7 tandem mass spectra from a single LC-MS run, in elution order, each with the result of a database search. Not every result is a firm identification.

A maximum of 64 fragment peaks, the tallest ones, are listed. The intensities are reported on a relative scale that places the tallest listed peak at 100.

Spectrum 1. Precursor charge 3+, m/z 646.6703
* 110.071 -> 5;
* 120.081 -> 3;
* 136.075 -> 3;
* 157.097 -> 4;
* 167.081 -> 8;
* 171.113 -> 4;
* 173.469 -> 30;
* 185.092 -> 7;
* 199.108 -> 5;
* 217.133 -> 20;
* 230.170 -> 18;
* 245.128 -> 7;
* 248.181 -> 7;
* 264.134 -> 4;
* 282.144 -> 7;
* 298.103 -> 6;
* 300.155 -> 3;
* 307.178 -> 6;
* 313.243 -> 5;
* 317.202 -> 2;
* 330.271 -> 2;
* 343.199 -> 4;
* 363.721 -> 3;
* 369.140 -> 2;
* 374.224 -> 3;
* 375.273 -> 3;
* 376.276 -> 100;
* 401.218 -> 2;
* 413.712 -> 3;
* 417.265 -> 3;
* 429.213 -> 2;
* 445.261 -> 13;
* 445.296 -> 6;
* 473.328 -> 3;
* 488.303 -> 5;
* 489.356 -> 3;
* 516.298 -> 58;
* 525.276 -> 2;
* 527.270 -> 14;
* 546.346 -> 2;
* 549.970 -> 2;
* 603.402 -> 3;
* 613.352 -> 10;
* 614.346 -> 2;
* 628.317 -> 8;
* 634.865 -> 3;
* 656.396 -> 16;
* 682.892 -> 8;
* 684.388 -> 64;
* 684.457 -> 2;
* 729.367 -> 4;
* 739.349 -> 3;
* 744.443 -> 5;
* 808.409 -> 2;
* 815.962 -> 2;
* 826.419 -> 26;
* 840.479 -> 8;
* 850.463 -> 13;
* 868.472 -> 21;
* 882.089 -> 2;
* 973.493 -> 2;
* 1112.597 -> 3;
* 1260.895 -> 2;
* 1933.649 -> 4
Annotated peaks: 376.276 [y1 +K[TMT6plex]]; 527.270 [y2 +C[Trioxidation]]; 628.317 [y3 +T]; 729.367 [y4 +T]; 826.419 [y5 +P]; 413.712 [y5(2+)]; 973.493 [y6 +F]; 317.202 [b1 +[TMT6plex]-S]; 374.224 [b2 +G]; 445.261 [b3 +A]; 516.298 [b4 +A]; 613.352 [b5 +P]; 684.388 [b6 +A]; 868.472 [b8 +PS]; 1112.597 [b10 +PF]; 808.409 [y5-18]; 850.463 [b8-18]; 417.265 [a3]; 488.303 [a4]; 656.396 [a6]; 840.479 [a8]; 157.097 [int. PS-28]; 167.081 [int. PS-18]; 171.113 [int. PT-28]; 185.092 [int. PS]; 199.108 [int. PT]; 217.133 [int. PF-28]; 245.128 [int. PF]; 264.134 [int. PSP-18]; 282.144 [int. PSP]; 300.155 [int. PTT]; 429.213 [int. PSPF]; 120.081 [imm(F)]; 230.170 [cleaved tag]
Possible identities:
- [TMT6plex]-SGAAPAPSPFPTTC[Trioxidation]K[TMT6plex] (90%)
Neutral mass: 1936.989 Da

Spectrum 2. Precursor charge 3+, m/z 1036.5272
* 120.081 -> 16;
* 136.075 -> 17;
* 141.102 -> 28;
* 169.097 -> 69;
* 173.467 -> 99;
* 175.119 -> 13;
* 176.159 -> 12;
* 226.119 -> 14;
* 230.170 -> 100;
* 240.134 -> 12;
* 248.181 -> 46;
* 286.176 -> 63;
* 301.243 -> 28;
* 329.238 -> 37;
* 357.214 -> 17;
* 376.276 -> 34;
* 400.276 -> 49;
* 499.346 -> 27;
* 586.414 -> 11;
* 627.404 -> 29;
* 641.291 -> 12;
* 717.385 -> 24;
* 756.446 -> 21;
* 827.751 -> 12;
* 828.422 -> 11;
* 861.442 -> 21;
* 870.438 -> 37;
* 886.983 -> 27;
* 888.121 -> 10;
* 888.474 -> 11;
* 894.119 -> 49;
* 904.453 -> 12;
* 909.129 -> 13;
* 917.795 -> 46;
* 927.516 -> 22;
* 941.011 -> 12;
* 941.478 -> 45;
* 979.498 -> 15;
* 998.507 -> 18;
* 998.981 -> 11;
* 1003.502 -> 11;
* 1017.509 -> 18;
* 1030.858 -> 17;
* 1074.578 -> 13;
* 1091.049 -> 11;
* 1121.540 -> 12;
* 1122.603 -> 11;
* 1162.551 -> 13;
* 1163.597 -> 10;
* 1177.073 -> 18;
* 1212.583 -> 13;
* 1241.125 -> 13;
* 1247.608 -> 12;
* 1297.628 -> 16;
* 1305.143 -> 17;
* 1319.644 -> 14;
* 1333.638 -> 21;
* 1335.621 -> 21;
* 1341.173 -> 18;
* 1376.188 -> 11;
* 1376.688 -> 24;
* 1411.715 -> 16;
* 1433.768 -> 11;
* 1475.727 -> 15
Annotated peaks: none made
Possible identities: no peptide assigned
Neutral mass: 3106.560 Da

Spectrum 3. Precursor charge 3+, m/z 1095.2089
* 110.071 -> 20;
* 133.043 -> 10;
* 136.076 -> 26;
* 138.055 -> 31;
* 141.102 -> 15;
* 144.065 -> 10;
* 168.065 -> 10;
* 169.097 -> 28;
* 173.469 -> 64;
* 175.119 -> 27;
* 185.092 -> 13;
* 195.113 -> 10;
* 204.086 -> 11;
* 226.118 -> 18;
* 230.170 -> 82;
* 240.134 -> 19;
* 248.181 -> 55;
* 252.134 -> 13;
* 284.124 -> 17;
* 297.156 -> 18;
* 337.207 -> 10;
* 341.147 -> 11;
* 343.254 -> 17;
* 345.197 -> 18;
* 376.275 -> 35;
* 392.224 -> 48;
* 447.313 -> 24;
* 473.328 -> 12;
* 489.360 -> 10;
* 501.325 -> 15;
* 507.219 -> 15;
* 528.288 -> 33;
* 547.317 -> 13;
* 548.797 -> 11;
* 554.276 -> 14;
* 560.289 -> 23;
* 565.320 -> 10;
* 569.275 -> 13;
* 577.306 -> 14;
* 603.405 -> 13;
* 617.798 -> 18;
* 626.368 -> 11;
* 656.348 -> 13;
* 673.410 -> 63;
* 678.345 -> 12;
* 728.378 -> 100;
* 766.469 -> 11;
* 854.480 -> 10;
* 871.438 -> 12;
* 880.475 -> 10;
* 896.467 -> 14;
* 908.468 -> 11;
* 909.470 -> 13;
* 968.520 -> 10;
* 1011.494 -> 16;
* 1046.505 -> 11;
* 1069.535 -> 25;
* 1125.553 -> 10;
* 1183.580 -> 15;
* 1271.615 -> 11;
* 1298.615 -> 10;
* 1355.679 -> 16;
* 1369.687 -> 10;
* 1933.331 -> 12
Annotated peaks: 175.119 [y1 +R]; 528.288 [y4 +PQQ]; 656.348 [y5 +Q]; 871.438 [y7 +SQ]; 1069.535 [y9 +PT]; 1183.580 [y10 +N]; 1298.615 [y11 +D]; 345.197 [b1 +[TMT6plex]-N[Deamidated]]; 560.289 [b4 +GGT]; 728.378 [b6 +PA]; 896.467 [b8 +PA]; 1011.494 [b9 +N[Deamidated]]; 1369.687 [b13]; 240.134 [int. APA]; 284.124 [int. PAN[Deamidated]]; 341.147 [int. PAN[Deamidated]G]; 230.170 [cleaved tag]
Possible identities:
- [TMT6plex]-N[Deamidated]GGTPAPAN[Deamidated]GTTVLPATSFDNPTSQQPQQR (90%)
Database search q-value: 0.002; Neutral mass: 3282.605 Da

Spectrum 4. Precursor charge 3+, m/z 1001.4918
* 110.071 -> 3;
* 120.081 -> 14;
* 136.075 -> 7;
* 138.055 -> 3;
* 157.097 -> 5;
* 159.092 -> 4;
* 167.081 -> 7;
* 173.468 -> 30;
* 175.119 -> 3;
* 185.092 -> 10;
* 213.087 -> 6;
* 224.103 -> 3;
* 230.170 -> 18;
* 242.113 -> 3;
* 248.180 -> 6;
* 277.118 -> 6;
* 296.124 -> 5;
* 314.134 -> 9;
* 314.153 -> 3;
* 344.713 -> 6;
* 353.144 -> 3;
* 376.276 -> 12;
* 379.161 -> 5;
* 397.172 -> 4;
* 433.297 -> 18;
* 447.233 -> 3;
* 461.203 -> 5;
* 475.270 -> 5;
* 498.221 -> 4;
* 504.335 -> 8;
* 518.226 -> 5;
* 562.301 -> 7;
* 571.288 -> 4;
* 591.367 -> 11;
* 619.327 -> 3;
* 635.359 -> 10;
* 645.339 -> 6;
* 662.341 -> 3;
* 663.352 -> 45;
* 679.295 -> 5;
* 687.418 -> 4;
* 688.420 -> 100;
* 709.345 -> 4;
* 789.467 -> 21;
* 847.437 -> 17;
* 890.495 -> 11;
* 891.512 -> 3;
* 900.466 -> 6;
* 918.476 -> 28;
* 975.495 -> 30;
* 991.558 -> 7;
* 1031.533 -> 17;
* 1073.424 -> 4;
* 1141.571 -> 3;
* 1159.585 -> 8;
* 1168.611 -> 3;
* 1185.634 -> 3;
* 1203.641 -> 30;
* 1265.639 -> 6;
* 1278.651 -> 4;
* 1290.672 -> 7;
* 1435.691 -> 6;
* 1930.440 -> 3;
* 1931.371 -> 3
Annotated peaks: 376.276 [y1 +K[TMT6plex]]; 433.297 [y2 +G]; 504.335 [y3 +A]; 591.367 [y4 +S]; 688.420 [y5 +P]; 344.713 [y5(2+)]; 789.467 [y6 +T]; 991.558 [y8 +TT]; 1203.641 [y10 +PD]; 1290.672 [y11 +S]; 475.270 [b3 +[TMT6plex]-TGS]; 562.301 [b4 +S]; 663.352 [b5 +T]; 847.437 [b7 +PS]; 918.476 [b8 +A]; 975.495 [b9 +G]; 1159.585 [b11 +PS]; 1435.691 [b13 +FE]; 1185.634 [y10-18]; 645.339 [b5-18]; 900.466 [b8-18]; 1141.571 [b11-18]; 635.359 [a5]; 157.097 [int. PS-28]; 167.081 [int. PS-18]; 185.092 [int. PS]; 213.087 [int. PD]; 224.103 [int. GPS-18]; 242.113 [int. GPS]; 277.118 [int. FE]; 296.124 [int. ESP-18]; 314.134 [int. ESP]; 461.203 [int. PSFE]; 120.081 [imm(F)]; 230.170 [cleaved tag]
Possible identities:
- [TMT6plex]-TGSSTPSAGPSFEFESPDTTTPSAGK[TMT6plex] picked at isotope +1 (99%)
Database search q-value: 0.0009; Neutral mass: 3001.454 Da (M+1 peak)

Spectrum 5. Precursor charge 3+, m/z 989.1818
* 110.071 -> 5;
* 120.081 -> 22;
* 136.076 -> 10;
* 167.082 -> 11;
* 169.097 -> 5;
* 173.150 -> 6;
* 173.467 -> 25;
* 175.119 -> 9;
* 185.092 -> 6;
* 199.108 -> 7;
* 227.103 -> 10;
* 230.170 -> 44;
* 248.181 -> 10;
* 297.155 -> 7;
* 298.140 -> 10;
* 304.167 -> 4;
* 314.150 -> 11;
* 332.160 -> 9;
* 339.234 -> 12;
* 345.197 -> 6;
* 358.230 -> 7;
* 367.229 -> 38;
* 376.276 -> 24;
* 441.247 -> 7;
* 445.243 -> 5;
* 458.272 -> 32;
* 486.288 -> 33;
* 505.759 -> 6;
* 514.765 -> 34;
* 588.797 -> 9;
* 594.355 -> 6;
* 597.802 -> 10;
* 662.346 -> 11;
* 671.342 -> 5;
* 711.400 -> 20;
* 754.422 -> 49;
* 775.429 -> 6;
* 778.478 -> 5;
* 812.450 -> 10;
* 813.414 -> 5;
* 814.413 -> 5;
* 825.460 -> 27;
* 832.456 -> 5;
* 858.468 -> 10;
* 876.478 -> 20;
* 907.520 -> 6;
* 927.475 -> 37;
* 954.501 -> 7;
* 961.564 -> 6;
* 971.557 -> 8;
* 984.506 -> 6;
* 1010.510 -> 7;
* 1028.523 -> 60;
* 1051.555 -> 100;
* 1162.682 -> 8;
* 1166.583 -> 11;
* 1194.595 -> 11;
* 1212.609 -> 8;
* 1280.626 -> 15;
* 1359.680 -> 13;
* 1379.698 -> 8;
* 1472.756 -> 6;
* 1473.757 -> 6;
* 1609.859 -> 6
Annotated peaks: 175.119 [y1 +R]; 458.272 [y4 +PSV]; 754.422 [y7 +PAQ]; 825.460 [y8 +A]; 954.501 [y9 +E]; 1051.555 [y10 +P]; 1166.583 [y11 +D]; 1280.626 [y12 +N]; 1379.698 [y13 +V]; 358.230 [b1 +[TMT6plex]-Q]; 486.288 [b2 +Q]; 711.400 [b4 +PQ]; 812.450 [b5 +T]; 927.475 [b6 +D]; 1028.523 [b7 +T]; 1212.609 [b9 +PS]; 1359.680 [b10 +F]; 1472.756 [b11 +I]; 441.247 [y4-17]; 1010.510 [b7-18]; 1194.595 [b9-18]; 167.082 [int. PS-18]; 169.097 [int. AP]; 185.092 [int. PS]; 199.108 [int. TP]; 227.103 [int. PE]; 297.155 [int. PAQ]; 298.140 [int. PEA]; 314.150 [int. PSF-18]; 332.160 [int. PSF]; 445.243 [int. PSFI]; 120.081 [imm(F)]; 230.170 [cleaved tag]; 1473.757 [b11 13C]
Possible identities:
- [TMT6plex]-QQPQTDTPSFIIVNDPEAPAQPSVR picked at isotope +1 (99%)
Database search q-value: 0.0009; Neutral mass: 2964.524 Da (M+1 peak)

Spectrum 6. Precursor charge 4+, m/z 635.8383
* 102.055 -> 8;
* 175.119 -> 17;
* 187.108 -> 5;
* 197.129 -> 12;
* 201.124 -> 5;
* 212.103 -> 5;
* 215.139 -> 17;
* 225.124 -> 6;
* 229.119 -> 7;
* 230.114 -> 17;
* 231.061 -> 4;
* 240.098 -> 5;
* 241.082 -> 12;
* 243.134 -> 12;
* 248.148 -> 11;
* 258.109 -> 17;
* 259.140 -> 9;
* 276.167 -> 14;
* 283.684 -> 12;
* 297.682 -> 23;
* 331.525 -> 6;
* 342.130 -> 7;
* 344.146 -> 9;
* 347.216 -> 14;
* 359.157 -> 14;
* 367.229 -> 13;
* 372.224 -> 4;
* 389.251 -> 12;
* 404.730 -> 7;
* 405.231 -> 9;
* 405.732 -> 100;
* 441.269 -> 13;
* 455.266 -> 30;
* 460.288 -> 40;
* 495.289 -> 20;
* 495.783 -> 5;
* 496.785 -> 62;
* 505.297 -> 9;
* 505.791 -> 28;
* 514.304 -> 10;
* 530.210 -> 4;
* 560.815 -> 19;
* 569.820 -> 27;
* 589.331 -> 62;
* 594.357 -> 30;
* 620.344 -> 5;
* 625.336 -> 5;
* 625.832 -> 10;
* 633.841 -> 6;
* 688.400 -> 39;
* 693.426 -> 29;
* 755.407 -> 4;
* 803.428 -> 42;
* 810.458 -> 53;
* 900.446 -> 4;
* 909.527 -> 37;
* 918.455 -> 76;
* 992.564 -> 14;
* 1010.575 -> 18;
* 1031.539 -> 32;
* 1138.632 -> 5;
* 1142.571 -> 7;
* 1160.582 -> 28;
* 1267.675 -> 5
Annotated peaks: 175.119 [y1 +R]; 276.167 [y2 +T]; 389.251 [y3 +L]; 460.288 [y4 +A]; 589.331 [y5 +E]; 688.400 [y6 +V]; 803.428 [y7 +D]; 918.455 [y8 +D]; 1031.539 [y9 +I]; 1160.582 [y10 +E]; 367.229 [b1 +[TMT6plex]-H]; 495.289 [b2 +Q]; 248.148 [b2(2+)]; 594.357 [b3 +V]; 297.682 [b3(2+)]; 693.426 [b4 +V]; 347.216 [b4(2+)]; 404.730 [b5(2+) +N[Deamidated]]; 259.140 [y2-17]; 372.224 [y3-17]; 900.446 [y8-18]; 1142.571 [y10-18]; 495.783 [b7-18(2+)]; 197.129 [int. LT-18]; 201.124 [int. VT]; 212.103 [int. TQ-18]; 215.139 [int. LT]; 225.124 [int. EI-18]; 229.119 [int. ID]; 230.114 [int. TQ]; 231.061 [int. DD]; 240.098 [int. QE-18]; 243.134 [int. EI]; 258.109 [int. QE]; 344.146 [int. IDD]; 359.157 [int. TQE]; 102.055 [imm(E)]; 405.231 [b5(2+) 13C]; 405.732 [b5(2+) 13C2]
Possible identities:
- [TMT6plex]-HQVVN[Deamidated]VTQEIEIDDVEALTR picked at isotope +2 (85%)
Neutral mass: 2539.324 Da (M+2 peak)

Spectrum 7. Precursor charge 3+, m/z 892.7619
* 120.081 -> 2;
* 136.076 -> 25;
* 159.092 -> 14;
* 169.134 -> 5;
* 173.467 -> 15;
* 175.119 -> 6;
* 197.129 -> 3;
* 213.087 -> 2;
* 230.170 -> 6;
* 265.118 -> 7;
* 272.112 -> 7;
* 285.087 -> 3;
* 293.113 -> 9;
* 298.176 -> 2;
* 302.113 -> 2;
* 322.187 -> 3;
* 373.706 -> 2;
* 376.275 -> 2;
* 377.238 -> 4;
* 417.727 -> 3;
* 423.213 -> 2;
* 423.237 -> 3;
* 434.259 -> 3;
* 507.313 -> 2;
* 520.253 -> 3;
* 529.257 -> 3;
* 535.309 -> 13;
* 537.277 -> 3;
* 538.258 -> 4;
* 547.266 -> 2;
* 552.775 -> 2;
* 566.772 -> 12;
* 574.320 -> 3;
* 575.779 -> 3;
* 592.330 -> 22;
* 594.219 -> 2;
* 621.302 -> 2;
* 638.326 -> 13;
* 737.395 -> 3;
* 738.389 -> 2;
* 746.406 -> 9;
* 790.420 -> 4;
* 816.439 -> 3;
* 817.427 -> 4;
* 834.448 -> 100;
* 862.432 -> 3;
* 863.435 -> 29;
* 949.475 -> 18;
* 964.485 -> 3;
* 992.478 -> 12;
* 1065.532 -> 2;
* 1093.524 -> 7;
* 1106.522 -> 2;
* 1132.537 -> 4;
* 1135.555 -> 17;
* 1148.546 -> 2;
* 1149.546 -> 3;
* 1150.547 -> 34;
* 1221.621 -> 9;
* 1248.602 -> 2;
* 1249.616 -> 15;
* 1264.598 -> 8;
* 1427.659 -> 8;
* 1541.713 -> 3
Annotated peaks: 175.119 [y1 +R]; 322.187 [y2 +F]; 423.237 [y3 +T]; 537.277 [y4 +N]; 638.326 [y5 +T]; 737.395 [y6 +V]; 834.448 [y7 +P]; 417.727 [y7(2+)]; 949.475 [y8 +D]; 1135.555 [y9 +W]; 1264.598 [y10 +E]; 1427.659 [y11 +Y]; 377.238 [b1 +[TMT6plex]-F]; 434.259 [b2 +G]; 535.309 [b3 +T]; 592.330 [b4 +G]; 746.406 [b6 +PG]; 1148.546 [b10]; 520.253 [y4-17]; 621.302 [y5-17]; 816.439 [y7-18]; 817.427 [y7-17]; 574.320 [b4-18]; 507.313 [a3]; 169.134 [int. PV-28]; 197.129 [int. PV]; 213.087 [int. DP]; 265.118 [int. YE-28]; 293.113 [int. YE]; 298.176 [int. PVT]; 302.113 [int. WD]; 594.219 [int. YEWD]; 120.081 [imm(F)]; 136.076 [imm(Y)]; 159.092 [imm(W)]; 230.170 [cleaved tag]; 1149.546 [b10 13C]; 1150.547 [b10 13C2]
Possible identities:
- [TMT6plex]-FGTGPGN[Deamidated]ETGVYEWDPVTNTFR picked at isotope +2 (85%)
Neutral mass: 2675.264 Da (M+2 peak)

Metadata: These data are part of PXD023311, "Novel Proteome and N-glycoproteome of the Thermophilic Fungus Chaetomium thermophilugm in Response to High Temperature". The analysed material came from Thermochaetoides thermophila. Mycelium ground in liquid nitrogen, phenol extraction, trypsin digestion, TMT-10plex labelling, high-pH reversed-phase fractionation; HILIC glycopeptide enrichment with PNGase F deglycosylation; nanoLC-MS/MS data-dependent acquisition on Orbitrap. Experimental condition: strain: CGMCC 3.17990; material: mycelium; medium: CCM medium; time: 3 days growth; temperature: 30, 50 and 55 °C mixed in one TMT set; fraction: 4. The protein sample was treated with trypsin for digestion. Setup: Q Exactive Plus, HCD.